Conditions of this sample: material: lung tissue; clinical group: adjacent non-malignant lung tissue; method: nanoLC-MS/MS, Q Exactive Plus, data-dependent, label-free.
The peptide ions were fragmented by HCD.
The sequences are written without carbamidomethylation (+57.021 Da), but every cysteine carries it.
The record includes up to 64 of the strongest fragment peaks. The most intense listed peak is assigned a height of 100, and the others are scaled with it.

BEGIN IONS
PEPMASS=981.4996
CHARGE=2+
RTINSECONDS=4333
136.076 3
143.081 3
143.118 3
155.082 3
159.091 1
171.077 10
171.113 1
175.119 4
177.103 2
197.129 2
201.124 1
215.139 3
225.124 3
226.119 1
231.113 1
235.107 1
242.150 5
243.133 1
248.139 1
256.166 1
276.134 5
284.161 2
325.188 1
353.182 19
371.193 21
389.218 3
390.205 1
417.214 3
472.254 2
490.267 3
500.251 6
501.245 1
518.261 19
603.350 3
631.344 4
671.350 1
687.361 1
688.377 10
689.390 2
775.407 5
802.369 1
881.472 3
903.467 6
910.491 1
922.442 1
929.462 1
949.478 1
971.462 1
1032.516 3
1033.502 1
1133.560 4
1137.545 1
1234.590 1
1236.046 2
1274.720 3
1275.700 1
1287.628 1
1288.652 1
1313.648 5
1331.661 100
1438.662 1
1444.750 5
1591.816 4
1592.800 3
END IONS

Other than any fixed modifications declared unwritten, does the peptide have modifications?
No, none to report.

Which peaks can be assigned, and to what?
{"175.119": "y1", "688.377": "y6", "775.407": "y7", "903.467": "y9", "1032.516": "y10", "1133.560": "y11", "1234.590": "y12", "1331.661": "y13", "1444.750": "y14", "1591.816": "y15", "243.133": "b2", "371.193": "b3", "518.261": "b4", "631.344": "b5", "671.350": "y6-17", "1313.648": "y13-18", "225.124": "b2-18", "353.182": "b3-18", "500.251": "b4-18", "215.139": "a2", "490.267": "a4", "603.350": "a5", "242.150": "internal IQ", "248.139": "internal QF-28", "276.134": "internal QF", "389.218": "internal IQF", "417.214": "internal PFTA"}

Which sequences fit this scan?
EIQFIPTTEGASPPFTAR (99%)